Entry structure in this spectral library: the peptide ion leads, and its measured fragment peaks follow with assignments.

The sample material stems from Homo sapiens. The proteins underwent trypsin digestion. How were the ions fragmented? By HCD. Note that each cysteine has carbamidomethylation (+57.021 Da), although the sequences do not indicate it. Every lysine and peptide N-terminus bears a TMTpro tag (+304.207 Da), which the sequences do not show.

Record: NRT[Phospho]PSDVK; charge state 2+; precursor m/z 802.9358
pk 175.119 13, pk 212.150 17, pk 227.840 80, pk 230.170 39, pk 305.213 32 <whole tag>
pk 323.224 20, pk 388.287 18, pk 419.257 25 <b1>, pk 451.318 46 <y1>, pk 533.336 35
pk 550.386 94 <y2>, pk 558.330 11 <b2-NH3>, pk 575.358 36 <b2>, pk 593.368 12, pk 641.368 47
pk 648.410 12, pk 658.394 278 <b3-H3PO4>, pk 665.413 16 <y3>, pk 739.950 29, pk 744.940 41
pk 745.432 90, pk 753.908 19, pk 753.945 999 <prec-H3PO4^2+>, pk 762.951 339, pk 785.416 13
pk 793.930 50 <prec-H2O^2+>, pk 849.497 181 <y5>, pk 903.530 17, pk 932.536 15 <y6-H3PO4>, pk 940.478 18
pk 957.504 95 <b6-H3PO4>, pk 958.494 13, pk 975.514 88, pk 1055.481 58 <b6>, pk 1074.582 28
pk 1091.605 14, pk 1154.548 14 <b7>, pk 1202.680 12, pk 1277.717 19, pk 1327.737 14
pk 1328.727 27, pk 1332.736 17, pk 1333.740 22, pk 1334.738 23, pk 1344.756 37
pk 1345.749 75, pk 1346.747 97, pk 1348.758 40, pk 1349.757 71, pk 1350.759 82
pk 1351.765 102, pk 1363.757 24, pk 1364.756 26, pk 1367.767 20, pk 1369.773 30
pk 1373.751 20, pk 1375.757 19, pk 1376.751 24, pk 1379.758 24, pk 1443.727 13
pk 1444.722 24, pk 1447.736 16, pk 1448.739 17, pk 1449.744 26
Reliability: 99%

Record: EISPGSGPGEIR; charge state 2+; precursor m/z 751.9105
pk 136.075 69, pk 155.081 166 <internal PG>, pk 158.092 115 <y1-NH3>, pk 175.118 490 <y1>, pk 185.092 48 <internal SP>
pk 212.103 63 <internal GPG>, pk 224.102 51, pk 227.842 265, pk 230.170 176, pk 233.179 78
pk 271.176 92 <y2-NH3>, pk 284.123 209 <internal PGE>, pk 288.202 542 <y2>, pk 299.134 61 <internal PGSG>, pk 305.213 122 <whole tag>
pk 323.224 87, pk 341.145 80 <internal GPGE>, pk 378.701 70, pk 388.286 56, pk 397.207 60 <internal PGEI>
pk 406.261 106 <a1>, pk 434.255 466 <b1>, pk 451.318 96, pk 509.245 50, pk 519.343 51 <a2>
pk 547.339 243 <b2>, pk 554.256 79, pk 554.291 148 <y5-NH3>, pk 571.318 121 <y5>, pk 582.250 128
pk 611.312 79 <y6-NH3>, pk 616.361 64 <b3-H2O>, pk 622.328 59, pk 628.338 161 <y6>, pk 634.371 394 <b3>
pk 715.370 70 <y7>, pk 742.902 133 <prec-H2O^2+>, pk 772.391 49 <y8>, pk 788.448 57 <b5>, pk 809.412 83
pk 852.417 161 <y9-NH3>, pk 856.439 69, pk 869.444 444 <y9>, pk 875.477 118 <b6>, pk 932.498 165 <b7>
pk 939.449 58 <y10-NH3>, pk 956.475 348 <y10>, pk 1069.558 483 <y11>, pk 1198.599 68, pk 1215.613 146 <b10>
pk 1270.636 80, pk 1273.645 143, pk 1323.651 55, pk 1324.647 144, pk 1327.656 66
pk 1328.661 94, pk 1330.665 103, pk 1340.673 276, pk 1341.672 925, pk 1342.671 999
pk 1345.682 604, pk 1346.684 630, pk 1347.688 888, pk 1369.670 52
Reliability: 99%